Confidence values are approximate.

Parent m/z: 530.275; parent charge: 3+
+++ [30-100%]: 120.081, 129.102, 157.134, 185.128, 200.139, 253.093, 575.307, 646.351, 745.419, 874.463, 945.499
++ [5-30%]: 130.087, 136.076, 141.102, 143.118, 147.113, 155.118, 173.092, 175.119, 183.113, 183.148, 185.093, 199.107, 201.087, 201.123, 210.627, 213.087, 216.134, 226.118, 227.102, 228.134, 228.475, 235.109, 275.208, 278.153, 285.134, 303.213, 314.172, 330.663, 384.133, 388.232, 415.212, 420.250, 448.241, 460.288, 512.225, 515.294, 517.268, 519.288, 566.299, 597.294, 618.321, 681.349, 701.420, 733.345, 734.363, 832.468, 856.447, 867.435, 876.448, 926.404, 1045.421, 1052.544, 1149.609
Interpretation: NLPDPGKAQDFMKK [high, 90%]
PTMs: none | Theoretical neutral mass: 1587.8079 Da | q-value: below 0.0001 | Source protein: Sister chromatid cohesion protein PDS5 homolog B (PDS5B, Q9NTI5) | Organism: Homo sapiens | Precursor neutral mass: 1587.803 Da
What each peak is: y1 = 147.113 | y2 = 275.208 | y7 = 867.435 | y10 = 1149.609 | y10²⁺ = 575.307 | y12²⁺ = 681.349 | b2 = 228.134 | y1-H2O = 129.102 | y1-NH3 = 130.087 | y10-H2O²⁺ = 566.299 | a2 = 200.139 | imm. F = 120.081
Further peaks fit a co-eluting peptide: IAEVDASVVR, charge 2, m/z 529.80; its peaks: y1 = 175.119 | b2 = 185.128 | b3 = 314.172 | y4 = 460.288 | y6 = 646.351 | y7 = 745.419 | y8 = 874.463 | y9 = 945.499

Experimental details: Material from Homo sapiens was analysed. Experimental condition: strain: HEK-293T; material: nuclear extract; extract: mNeonGreen-Trap immunoprecipitation. The sample was digested using trypsin. Run on Orbitrap Exploris 480, fragmented with HCD.